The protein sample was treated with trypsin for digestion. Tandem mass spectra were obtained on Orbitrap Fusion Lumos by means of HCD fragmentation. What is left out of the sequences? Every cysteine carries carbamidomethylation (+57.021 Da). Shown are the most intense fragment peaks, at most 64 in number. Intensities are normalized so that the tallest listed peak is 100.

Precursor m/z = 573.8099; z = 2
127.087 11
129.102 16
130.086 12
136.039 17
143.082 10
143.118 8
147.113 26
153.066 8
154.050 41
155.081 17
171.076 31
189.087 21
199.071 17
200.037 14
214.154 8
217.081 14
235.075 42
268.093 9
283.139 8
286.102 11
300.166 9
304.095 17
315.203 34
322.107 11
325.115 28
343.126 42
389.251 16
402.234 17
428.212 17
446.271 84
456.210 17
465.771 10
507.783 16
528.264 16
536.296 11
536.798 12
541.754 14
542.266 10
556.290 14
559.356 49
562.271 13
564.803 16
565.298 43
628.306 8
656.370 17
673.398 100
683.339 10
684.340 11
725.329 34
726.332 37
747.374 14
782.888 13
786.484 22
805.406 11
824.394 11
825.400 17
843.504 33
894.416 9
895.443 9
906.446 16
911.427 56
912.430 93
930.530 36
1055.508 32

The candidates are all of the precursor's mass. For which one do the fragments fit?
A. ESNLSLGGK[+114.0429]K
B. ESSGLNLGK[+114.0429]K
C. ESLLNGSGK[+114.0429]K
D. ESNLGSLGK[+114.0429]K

ESSGLNLGK[+114.0429]K, choice B.

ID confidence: 0.99
Fragment ions: 673.398 (y5), 446.271 (y3), 559.356 (y4), 565.298 (parent-NH3²⁺), 343.126 (b4-H2O), 930.530 (y8), 843.504 (y7), 147.113 (y1), 786.484 (y6), 189.087 (a2), 656.370 (y5-NH3), 199.071 (b2-H2O), 456.210 (b5-H2O), 389.251 (y2), 129.102 (y1-H2O), 564.803 (parent-H2O²⁺), 217.081 (b2), 130.086 (y1-NH3), 286.102 (b3-H2O), 465.771 (y8²⁺), 683.339 (b7-H2O), 300.166 (int(GK[+114.0429]))
Probably mixed in: SM[+15.9949]SVYCSPAK [z=2] - 235.075 (b2), 315.203 (y3), 322.107 (b3), 402.234 (y4), 725.329 (y6), 824.394 (y7), 911.427 (y8)